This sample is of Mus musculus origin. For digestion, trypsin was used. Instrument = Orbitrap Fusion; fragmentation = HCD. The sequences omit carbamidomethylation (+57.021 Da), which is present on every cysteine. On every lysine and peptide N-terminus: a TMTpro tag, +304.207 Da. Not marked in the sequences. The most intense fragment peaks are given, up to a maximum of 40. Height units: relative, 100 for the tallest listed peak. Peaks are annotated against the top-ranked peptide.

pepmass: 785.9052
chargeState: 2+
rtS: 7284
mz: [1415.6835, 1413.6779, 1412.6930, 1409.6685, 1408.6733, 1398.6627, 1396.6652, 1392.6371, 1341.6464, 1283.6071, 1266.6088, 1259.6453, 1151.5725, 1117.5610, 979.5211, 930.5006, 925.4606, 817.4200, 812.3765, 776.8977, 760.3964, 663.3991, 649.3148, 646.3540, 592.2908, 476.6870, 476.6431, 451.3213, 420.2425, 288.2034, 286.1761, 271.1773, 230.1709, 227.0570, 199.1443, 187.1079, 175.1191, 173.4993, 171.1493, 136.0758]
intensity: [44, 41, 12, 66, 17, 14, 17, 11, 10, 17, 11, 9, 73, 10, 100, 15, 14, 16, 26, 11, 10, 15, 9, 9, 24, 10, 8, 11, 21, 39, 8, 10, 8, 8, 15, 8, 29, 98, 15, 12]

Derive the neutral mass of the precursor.
With 1.00728 as the proton mass, (m/z − 1.00728) × 2 = 1569.796 Da.

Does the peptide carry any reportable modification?
Yes, report deamidation on N3.

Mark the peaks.
* 979.52 = y9
* 1151.57 = y11
* 288.20 = y2
* 175.12 = y1
* 812.38 = b5
* 592.29 = b3
* 420.24 = b1
* 1283.61 = b10
* 925.46 = b6
* 136.08 = immonium Y
* 776.90 = precursor-H2O²⁺
* 271.18 = y2-NH3
* 649.31 = b4
* 646.35 = y6

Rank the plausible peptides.
DGN[Deamidated]GYISAAELR (confident, 98%)

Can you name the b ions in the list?
b1, b3, b4, b5, b6 and b10.

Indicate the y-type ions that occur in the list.
y1, y2, y6, y9 and y11.

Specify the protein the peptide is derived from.
Calmodulin-1 (Calm1, P0DP26), residues 96 to 107; it is shared, with other genes numbering 1.